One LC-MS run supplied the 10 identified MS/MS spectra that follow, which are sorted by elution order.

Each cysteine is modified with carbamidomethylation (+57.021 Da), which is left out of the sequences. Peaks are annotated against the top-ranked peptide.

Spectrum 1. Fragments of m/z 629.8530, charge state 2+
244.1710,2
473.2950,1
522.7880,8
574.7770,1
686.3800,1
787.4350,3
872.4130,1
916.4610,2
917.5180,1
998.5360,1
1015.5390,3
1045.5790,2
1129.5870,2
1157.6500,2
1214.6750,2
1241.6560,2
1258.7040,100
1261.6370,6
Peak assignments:
m/z 686.3800: y6+
m/z 787.4350: y7+ +T
m/z 916.4610: y8+ +E
m/z 522.7880: y9++ +K
m/z 1157.6500: y10+ +L
m/z 1015.5390: b9+
m/z 1258.7040: p+
Peptide call: TLKETNEKAPK
Chance of being right: 0.90
Monoisotopic mass: 1257.6929 Da | Error: -1.1 ppm

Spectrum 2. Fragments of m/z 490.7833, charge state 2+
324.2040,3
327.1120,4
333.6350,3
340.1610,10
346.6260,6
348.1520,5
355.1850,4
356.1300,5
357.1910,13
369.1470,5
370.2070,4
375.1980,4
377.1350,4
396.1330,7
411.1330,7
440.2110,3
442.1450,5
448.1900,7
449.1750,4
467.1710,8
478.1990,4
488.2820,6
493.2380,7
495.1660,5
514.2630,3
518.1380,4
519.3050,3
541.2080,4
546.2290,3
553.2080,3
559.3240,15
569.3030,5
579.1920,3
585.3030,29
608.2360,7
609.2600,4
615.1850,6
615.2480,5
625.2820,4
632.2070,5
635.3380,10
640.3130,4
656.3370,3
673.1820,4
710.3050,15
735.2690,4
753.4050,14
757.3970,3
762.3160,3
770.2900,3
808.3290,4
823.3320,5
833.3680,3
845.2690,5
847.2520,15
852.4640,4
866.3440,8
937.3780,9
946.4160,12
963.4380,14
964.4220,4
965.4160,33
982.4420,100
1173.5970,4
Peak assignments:
m/z 493.2380: y4+
m/z 640.3130: y5+ +F
m/z 753.4050: y6+ +I
m/z 852.4640: y7+ +V
Peptide call: KVIFSMQK
Chance of being right: 0.90
Monoisotopic mass: 979.5525 Da | Error: -0.4 ppm | Taxon: Flavobacterium johnsoniae

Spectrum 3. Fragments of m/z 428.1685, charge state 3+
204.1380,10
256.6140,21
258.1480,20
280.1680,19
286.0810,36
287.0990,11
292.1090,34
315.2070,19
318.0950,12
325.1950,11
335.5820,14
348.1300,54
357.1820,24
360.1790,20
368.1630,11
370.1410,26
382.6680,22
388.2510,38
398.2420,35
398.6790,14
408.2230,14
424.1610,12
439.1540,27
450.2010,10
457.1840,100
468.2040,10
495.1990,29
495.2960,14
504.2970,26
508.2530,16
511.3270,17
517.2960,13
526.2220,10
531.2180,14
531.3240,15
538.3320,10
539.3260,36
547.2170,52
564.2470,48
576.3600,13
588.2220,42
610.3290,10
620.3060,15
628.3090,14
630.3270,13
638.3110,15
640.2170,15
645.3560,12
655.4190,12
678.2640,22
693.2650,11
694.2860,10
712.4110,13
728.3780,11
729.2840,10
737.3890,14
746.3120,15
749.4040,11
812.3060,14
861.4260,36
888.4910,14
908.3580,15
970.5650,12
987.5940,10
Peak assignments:
m/z 450.2010: y4+
m/z 564.2470: y5+ +N
m/z 457.1840: b4+
m/z 588.2220: b5+ +M
m/z 547.2170: y5-NH3+
m/z 678.2640: y6-NH3+
m/z 292.1090: b3-H2O+
m/z 287.0990: int(NDG)
Peptide call: GDHFMMNDGMK
Chance of being right: 0.90
Monoisotopic mass: 1281.4940 Da | Error: -8.1 ppm

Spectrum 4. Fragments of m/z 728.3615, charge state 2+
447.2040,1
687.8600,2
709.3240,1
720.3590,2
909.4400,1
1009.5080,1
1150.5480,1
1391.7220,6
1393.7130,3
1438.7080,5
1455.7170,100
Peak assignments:
m/z 709.3240: y6+
m/z 909.4400: y8+ +SI
m/z 1009.5080: b9+
m/z 1455.7170: p+
Peptide call: KIGM[Oxidation]TSIFDENGK
Chance of being right: 0.90
Monoisotopic mass: 1454.7075 Da | Error: +0.6 ppm | Taxon: Flavobacterium johnsoniae

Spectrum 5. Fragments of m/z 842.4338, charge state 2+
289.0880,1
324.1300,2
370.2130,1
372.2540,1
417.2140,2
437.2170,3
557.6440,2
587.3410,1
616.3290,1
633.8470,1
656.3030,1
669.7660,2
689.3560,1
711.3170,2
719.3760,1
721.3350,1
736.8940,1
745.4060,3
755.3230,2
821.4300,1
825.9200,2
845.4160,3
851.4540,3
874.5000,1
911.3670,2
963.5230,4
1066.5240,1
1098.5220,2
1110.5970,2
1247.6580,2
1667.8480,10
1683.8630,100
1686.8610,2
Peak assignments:
m/z 963.5230: y8+
m/z 1110.5970: y9+ +F
m/z 1247.6580: y10+ +H
m/z 745.4060: y12++ +EI
m/z 324.1300: b3+ +GHE
m/z 437.2170: b4+ +I
m/z 721.3350: b6+ +HF
m/z 1098.5220: b9+ +ITY
m/z 417.2140: y7-NH3++
m/z 736.8940: y12-NH3++
m/z 1683.8630: p+
Peptide call: GHEIHFITYSQPVR
Chance of being right: 0.90
Monoisotopic mass: 1682.8529 Da | Error: +0.1 ppm

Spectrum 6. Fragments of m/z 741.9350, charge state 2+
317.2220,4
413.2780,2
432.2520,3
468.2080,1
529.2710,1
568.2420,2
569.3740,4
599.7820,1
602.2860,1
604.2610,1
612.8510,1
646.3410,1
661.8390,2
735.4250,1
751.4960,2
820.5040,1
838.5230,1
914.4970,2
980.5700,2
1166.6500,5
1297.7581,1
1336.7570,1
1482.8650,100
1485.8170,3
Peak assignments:
m/z 317.2220: y3+ +LGK
m/z 432.2520: y4+ +D
m/z 914.4970: y9+
m/z 413.2780: b4+
m/z 569.3740: b5+ +R
m/z 838.5230: b8+ +PAT
m/z 1166.6500: b11+ +VND
m/z 1336.7570: b13+ +LG
m/z 529.2710: y5-NH3+
m/z 820.5040: b8-H2O+
m/z 1482.8650: p+
Peptide call: SVILRPATVNDLGK
Chance of being right: 0.90
Monoisotopic mass: 1481.8566 Da | Error: -0.8 ppm | Taxon: Flavobacterium johnsoniae

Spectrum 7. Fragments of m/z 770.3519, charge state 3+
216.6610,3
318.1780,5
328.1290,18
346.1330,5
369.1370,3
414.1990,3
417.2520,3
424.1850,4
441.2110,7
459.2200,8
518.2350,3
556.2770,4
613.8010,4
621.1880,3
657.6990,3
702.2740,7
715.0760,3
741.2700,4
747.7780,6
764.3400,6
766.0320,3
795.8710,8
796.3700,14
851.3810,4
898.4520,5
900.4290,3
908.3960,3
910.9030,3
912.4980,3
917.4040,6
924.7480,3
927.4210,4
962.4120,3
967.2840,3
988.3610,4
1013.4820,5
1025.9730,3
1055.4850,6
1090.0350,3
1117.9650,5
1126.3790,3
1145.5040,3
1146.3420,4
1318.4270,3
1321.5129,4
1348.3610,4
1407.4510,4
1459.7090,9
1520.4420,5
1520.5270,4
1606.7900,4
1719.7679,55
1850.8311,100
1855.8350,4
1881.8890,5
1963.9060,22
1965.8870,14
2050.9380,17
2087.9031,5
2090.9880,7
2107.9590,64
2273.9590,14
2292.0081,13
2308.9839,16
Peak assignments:
m/z 318.1780: y3+ +NGK
m/z 417.2520: y4+ +V
m/z 898.4520: y8+
m/z 556.2770: y10++ +VN
m/z 1459.7090: y13+ +SFN
m/z 795.8710: y14++ +M
m/z 1719.7679: y15+ +E
m/z 1850.8311: y16+ +M
m/z 1963.9060: y17+ +I
m/z 2050.9380: y18+ +S
m/z 1025.9730: y18++
m/z 2107.9590: y19+ +G
m/z 346.1330: b4+
m/z 459.2200: b5+ +I
m/z 851.3810: y15-H2O++
m/z 917.4040: y16-NH3++
m/z 328.1290: b4-H2O+
m/z 441.2110: b5-H2O+
m/z 702.2740: b7-NH3+
m/z 2087.9031: b19-H2O+
m/z 764.3400: p-H2O+++
m/z 796.3700: y14++ isotope
Peptide call: SNGSIMEMSFNVNSHQEVNGK
Chance of being right: 0.99
Monoisotopic mass: 2308.0212 Da | Error: +5.5 ppm | Taxon: Flavobacterium johnsoniae

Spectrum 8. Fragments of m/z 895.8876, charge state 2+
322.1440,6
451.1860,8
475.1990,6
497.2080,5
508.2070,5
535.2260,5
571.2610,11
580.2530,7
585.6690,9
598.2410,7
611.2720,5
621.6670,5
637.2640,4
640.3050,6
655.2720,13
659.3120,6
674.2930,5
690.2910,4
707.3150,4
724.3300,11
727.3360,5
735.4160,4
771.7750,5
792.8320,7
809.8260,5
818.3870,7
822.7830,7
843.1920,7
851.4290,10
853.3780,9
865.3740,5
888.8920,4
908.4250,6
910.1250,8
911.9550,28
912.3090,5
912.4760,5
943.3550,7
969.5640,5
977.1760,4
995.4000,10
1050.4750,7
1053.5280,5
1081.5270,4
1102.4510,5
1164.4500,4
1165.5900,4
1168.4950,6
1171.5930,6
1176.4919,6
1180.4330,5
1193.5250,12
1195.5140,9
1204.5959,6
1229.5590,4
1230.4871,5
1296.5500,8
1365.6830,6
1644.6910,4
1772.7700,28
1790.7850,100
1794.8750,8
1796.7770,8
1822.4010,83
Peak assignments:
m/z 724.3300: y6+
m/z 853.3780: y7+ +E
m/z 1193.5250: y10+ +GPW
m/z 497.2080: b4+
m/z 598.2410: b5+ +T
m/z 655.2720: b6+ +G
m/z 1644.6910: b14+
m/z 707.3150: y6-NH3+
m/z 1176.4919: y10-NH3+
m/z 580.2530: b5-H2O+
m/z 637.2640: b6-H2O+
m/z 1164.4500: b10-NH3+
m/z 1790.7850: p+
Peptide call: FGYETGPWENYDANK
Chance of being right: 0.90
Monoisotopic mass: 1789.7584 Da | Error: +1.3 ppm | Taxon: Flavobacterium johnsoniae

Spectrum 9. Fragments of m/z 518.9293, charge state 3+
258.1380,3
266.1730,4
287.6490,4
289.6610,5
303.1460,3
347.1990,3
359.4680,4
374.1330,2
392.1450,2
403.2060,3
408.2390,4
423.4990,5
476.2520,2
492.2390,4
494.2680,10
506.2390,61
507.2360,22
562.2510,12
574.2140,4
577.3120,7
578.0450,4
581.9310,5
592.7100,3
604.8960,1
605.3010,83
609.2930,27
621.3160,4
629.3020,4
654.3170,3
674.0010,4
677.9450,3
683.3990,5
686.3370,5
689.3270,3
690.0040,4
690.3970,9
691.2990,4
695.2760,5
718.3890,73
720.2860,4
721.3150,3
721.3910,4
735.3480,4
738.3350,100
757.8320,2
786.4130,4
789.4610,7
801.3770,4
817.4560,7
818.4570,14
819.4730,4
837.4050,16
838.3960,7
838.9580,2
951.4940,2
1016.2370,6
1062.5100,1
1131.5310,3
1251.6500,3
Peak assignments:
m/z 347.1990: y3+ +AEK
m/z 494.2680: y4+ +F
m/z 609.2930: y5+ +D
m/z 738.3350: y6+ +E
m/z 837.4050: y7+ +V
m/z 506.2390: b4+
m/z 605.3010: b5+ +V
m/z 718.3890: b6+ +L
m/z 817.4560: b7+ +V
m/z 476.2520: y4-H2O+
m/z 721.3150: y6-NH3+
m/z 303.1460: b2-NH3+
m/z 577.3120: a5+
m/z 690.3970: a6+
m/z 392.1450: int(EDF)
Peptide call: YRADVLVEDFAEK
Chance of being right: 0.99
Monoisotopic mass: 1553.7726 Da | Error: -4.2 ppm | Taxon: Flavobacterium johnsoniae

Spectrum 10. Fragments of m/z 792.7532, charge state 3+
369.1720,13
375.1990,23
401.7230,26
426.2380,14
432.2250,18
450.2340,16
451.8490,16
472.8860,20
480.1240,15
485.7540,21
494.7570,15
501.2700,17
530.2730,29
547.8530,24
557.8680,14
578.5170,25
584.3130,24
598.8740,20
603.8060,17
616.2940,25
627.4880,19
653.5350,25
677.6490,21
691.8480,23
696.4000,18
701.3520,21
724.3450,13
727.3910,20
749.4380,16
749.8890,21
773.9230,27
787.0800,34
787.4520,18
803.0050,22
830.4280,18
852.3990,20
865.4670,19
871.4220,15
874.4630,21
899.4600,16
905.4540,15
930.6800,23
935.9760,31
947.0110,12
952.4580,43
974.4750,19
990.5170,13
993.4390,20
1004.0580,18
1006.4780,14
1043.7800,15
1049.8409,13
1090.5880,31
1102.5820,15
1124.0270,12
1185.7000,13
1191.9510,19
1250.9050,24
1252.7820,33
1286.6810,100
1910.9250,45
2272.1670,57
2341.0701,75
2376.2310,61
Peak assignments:
m/z 375.1990: y3+ +AER
m/z 1090.5880: y9+
m/z 773.9230: y14++
m/z 616.2940: b6+
m/z 830.4280: b8+ +TI
m/z 494.7570: b10++ +SA
m/z 530.2730: b11++ +A
m/z 1286.6810: b13+ +NL
m/z 899.4600: b9-H2O+
m/z 450.2340: b9-H2O++
m/z 485.7540: b10-H2O++
m/z 691.8480: b14-H2O++
m/z 935.9760: b18-H2O++
m/z 787.0800: p-NH3+++
Peptide call: TRAEASTISAANLNLDFILAER
Chance of being right: 0.90
Monoisotopic mass: 2375.2445 Da | Error: -2.8 ppm | Taxon: Flavobacterium johnsoniae

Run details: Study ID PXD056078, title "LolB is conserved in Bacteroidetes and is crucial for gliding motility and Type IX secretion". Sample: Flavobacterium johnsoniae. Enzyme: trypsin. MS instrument: timsTOF Pro.